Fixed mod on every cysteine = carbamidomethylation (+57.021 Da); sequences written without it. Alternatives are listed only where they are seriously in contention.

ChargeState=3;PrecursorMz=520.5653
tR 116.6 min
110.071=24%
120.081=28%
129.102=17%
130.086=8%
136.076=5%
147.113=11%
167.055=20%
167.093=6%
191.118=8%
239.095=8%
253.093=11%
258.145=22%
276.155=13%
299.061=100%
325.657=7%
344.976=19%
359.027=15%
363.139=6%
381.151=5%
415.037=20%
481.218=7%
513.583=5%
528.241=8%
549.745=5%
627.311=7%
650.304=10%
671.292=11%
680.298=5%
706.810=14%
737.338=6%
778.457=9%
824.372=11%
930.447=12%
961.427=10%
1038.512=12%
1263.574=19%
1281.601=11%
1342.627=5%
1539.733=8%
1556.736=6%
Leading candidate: FANEHHSSPCAFR, 0.99
PTMs: only the fixed ones | Elemental formula: C67H94N22O20S | Protein: 1-deoxy-D-xylulose-5-phosphate synthase (dxs, A0A7K1NZ76) | Protein positions: 453-465 | Taxon: Helicobacter pylori
Ions assigned:
- 110.071: imm. H
- 120.081: imm. F
- 191.118: a2
- 325.657: y5 2+
- 363.139: internal NEH-H2O
- 381.151: internal NEH
- 481.218: y8 2+
- 549.745: y9 2+
- 650.304: y5
- 671.292: y11 2+
- 706.810: y12 2+
- 737.338: y6
- 824.372: y7
- 961.427: y8

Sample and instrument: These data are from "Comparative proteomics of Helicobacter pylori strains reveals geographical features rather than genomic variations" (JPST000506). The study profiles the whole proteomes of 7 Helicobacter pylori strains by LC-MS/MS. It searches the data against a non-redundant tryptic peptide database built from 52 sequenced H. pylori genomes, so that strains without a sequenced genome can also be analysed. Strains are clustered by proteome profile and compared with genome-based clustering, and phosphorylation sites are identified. Sample conditions: organism: Helicobacter pylori. The sample was digested using trypsin.